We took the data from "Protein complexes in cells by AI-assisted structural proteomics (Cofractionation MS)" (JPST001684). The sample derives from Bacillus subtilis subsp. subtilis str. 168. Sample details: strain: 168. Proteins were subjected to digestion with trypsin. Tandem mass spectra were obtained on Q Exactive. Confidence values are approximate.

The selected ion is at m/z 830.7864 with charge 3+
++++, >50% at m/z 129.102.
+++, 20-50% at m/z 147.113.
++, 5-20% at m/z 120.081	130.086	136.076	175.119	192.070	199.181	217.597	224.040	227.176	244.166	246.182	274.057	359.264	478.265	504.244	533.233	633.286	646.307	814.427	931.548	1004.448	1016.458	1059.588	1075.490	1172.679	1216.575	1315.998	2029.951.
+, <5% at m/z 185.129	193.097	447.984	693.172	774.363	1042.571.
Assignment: KITTNEQFNELIQSDKEIIVK (confidence 90%)
Mods: none; Chemical formula: C110H184N28O37; Calculated mass: 2489.3377 Da; Bond coverage: 6 of 20; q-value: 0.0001; Protein's organism: Bacillus subtilis; Observed mass: 2489.337 Da; Stretches of unproven order: K1-L11, S14-I18
Matched peaks: 129.102 is y1-H2O, 147.113 is y1, 246.182 is y2, 1059.588 is y9, 120.081 is Imm-F, 130.086 is y1-NH3, 1172.679 is y10, 931.548 is y8, 359.264 is y3, 504.244 is FNEL internal, 1042.571 is y9-NH3